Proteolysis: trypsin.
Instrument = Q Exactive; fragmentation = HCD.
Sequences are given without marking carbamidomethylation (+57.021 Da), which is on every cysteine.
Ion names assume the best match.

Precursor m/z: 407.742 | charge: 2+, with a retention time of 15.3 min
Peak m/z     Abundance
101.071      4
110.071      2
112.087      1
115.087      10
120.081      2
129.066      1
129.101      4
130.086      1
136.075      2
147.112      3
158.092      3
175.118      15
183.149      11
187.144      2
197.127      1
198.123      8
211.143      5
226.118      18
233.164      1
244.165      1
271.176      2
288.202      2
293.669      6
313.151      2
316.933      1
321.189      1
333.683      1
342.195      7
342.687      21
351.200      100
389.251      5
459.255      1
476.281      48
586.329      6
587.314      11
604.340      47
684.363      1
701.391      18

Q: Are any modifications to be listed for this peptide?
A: No reportable modification.

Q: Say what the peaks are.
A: y1 175.118, y2 288.202, y3 389.251, y4 476.281, y5 604.340, y6 701.391, y6^2+ 351.200, b2 211.143, y1-17 158.092, y2-17 271.176, y4-17 459.255, y5-18 586.329, y5-17 587.314, y5-18^2+ 293.669, y6-17 684.363, y6-18^2+ 342.195, y6-17^2+ 342.687, b3-18 321.189, a2 183.149, internal-PQ-28 198.123, internal-PQ 226.118, internal-PQS 313.151, Imm-Q 101.071, Imm-R-17 112.087

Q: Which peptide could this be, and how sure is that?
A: LPQSTLR
Confidence in the match: confident, 99%
Not ruled out: none in contention

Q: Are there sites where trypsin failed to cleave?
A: It has none.

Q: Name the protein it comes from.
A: Complement component C7 (CO7, B5X0R1), residues 182 to 188.

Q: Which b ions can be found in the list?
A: b2.

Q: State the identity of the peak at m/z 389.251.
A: Peak m/z 389.251 -> y3: the last 3 residues (TLR), charge 1+.